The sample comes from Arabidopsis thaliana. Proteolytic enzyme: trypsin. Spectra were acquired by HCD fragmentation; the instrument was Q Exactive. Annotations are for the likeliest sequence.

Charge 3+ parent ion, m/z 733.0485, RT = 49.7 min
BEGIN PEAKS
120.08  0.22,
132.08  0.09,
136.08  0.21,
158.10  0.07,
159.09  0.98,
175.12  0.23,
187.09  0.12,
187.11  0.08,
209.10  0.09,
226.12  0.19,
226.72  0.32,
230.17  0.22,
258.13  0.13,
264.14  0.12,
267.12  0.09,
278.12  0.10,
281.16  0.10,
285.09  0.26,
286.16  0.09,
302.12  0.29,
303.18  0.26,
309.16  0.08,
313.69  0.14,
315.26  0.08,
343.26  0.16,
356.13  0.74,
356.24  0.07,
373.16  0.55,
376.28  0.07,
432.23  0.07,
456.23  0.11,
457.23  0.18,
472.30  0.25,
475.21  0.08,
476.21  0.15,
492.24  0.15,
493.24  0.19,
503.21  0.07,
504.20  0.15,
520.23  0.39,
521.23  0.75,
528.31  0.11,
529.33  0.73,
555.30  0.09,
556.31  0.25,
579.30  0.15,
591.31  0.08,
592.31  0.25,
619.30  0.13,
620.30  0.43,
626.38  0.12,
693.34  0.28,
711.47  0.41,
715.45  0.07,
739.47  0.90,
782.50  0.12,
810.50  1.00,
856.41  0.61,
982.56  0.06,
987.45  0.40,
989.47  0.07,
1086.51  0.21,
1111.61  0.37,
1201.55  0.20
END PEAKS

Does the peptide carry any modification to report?
Yes (a TMT 6/10/11-plex tag on the N-terminus).

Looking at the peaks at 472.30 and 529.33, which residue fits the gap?
Observed difference: 57.03. Matching residue: glycine (G). Residue mass: 57.02.

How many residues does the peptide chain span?
Residues: 16.

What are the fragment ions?
y1 +R = 175.12 | y2 +Q = 303.18 | y3 +E = 432.23 | y4 +F = 579.30 | y5 +N = 693.34 | y6 +Y = 856.41 | y7 +M = 987.45 | y8 +V = 1086.51 | y9 +D = 1201.55 | b1 +(+229.16)-L = 343.26 | b2 +E = 472.30 | b3 +G = 529.33 | b4 +P = 626.38 | b5 +I = 739.47 | b6 +A = 810.50 | b8 +WD = 1111.61 | y1-NH3 = 158.10 | y2-NH3 = 286.16 | a1 = 315.26 | a5 = 711.47 | a6 = 782.50 | internal AW = 258.13 | internal YN = 278.12 | internal WD = 302.12 | internal AWD = 373.16 | immonium F = 120.08 | immonium Y = 136.08 | immonium W = 159.09 | whole tag = 230.17

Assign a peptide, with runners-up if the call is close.
(+229.16)-LEGPIAWDVMYNFEQR
P(correct): 0.99
Next best: none found

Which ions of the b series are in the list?
b1, b2, b3, b4, b5, b6 and b8.

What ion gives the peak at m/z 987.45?
You are looking at y7 at m/z 987.45, which corresponds to the last 7 residues (MYNFEQR), charge 1+.

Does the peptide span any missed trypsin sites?
None were missed.